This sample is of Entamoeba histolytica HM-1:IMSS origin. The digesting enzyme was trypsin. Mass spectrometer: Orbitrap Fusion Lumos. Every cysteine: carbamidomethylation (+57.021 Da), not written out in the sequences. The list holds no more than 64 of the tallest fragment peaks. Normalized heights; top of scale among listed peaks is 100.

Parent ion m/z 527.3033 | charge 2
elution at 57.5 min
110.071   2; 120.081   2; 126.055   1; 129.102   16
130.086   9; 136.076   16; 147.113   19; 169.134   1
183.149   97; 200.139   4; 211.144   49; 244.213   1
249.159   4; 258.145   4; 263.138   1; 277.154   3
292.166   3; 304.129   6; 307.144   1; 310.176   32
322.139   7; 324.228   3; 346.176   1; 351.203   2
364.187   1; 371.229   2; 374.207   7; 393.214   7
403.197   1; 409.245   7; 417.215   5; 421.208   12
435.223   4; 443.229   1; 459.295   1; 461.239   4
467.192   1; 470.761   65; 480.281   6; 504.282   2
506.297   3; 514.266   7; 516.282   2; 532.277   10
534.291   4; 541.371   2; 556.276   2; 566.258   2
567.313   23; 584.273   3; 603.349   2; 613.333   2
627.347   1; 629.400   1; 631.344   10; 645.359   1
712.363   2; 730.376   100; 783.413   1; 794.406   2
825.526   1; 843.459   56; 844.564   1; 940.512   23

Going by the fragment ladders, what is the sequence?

Precursor neutral mass is 1052.592 Da (m/z 527.3033, charge state 2+).

y series, reading in from the C-terminus, initial value water plus a proton (19.018):
y1 147.113: +128.095 = K
y2 310.176: +163.063 = Y
y3 409.245: +99.069 = V
y4 480.281: +71.036 = A
y5 567.313: +87.032 = S
y6 730.376: +163.063 = Y
y7 843.459: +113.083 = L/I
y8 940.512: +97.053 = P
Gap from the last y ion to MH+: 113.09 = L/I

The b ions, taken from the N-terminus, build up from a proton (1.007):
b2 211.144: +210.137 = a gap that may be L/I + P (this step gives no order)
b3 324.228: +113.084 = L/I
b ion 645.359: +321.131 = an unassigned stretch
Beyond the last b ion, up to the whole peptide (MH+, less water): 390.23 = an unassigned stretch

Spectrum assigned to LPIYSAVYK (calc. 1052.591 Da). Note that the steps do not separate L from I.

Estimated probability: 99%
Ion assignments:
- y6+, 730.376
- a2+, 183.149
- y8++, 470.761
- y7+, 843.459
- b2+, 211.144
- y2+, 310.176
- y5+, 567.313
- y8+, 940.512
- y1+, 147.113
- y1-H2O+, 129.102
- Y immonium, 136.076
- int(YSAV), 421.208
- int(PIYSAV), 631.344
- int(PIYSA), 532.277
- y1-NH3+, 130.086
- int(PIY), 374.207
- y3+, 409.245
- int(YSA), 322.139
- y4+, 480.281
- int(YSA-H2O), 304.129
- int(PIYS), 461.239
- int(SAV), 258.145
- int(IY-CO), 249.159
- int(IYSA), 435.223
- y2-H2O+, 292.166
- int(IY), 277.154
- b3+, 324.228
- y6-H2O+, 712.363
- int(IYS), 364.187
- b6+, 645.359
- int(IYS-H2O), 346.176
- int(VY), 263.138
- b6-H2O+, 627.347